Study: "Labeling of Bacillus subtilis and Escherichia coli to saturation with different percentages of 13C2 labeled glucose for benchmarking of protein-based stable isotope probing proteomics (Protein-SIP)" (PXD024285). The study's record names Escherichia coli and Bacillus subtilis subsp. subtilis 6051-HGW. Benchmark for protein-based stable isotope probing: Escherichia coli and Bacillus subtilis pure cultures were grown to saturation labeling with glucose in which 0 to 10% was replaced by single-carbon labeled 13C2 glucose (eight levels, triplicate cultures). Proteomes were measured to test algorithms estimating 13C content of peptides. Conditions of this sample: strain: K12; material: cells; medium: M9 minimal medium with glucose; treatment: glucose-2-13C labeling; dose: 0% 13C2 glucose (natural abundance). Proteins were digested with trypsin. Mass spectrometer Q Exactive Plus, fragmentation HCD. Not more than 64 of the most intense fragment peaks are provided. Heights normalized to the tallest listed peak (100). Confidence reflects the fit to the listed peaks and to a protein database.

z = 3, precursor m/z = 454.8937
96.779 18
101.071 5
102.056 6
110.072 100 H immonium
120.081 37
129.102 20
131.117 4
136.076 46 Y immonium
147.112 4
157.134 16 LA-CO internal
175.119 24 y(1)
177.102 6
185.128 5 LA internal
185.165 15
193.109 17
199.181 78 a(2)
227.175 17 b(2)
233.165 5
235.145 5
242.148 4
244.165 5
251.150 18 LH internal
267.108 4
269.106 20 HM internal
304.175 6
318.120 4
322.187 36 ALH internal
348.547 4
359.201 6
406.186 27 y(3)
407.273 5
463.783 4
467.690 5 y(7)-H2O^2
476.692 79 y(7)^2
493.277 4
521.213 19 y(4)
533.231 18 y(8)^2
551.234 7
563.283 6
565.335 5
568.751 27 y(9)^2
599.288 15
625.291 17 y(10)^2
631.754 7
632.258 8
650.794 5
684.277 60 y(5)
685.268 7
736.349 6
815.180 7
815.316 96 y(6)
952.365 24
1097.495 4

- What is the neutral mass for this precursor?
  1361.659 Da, which is the difference m/z − 1.00728 multiplied by 3.

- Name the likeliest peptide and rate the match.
  - LLALHMYDC[Carbamidomethyl]AR [0.99]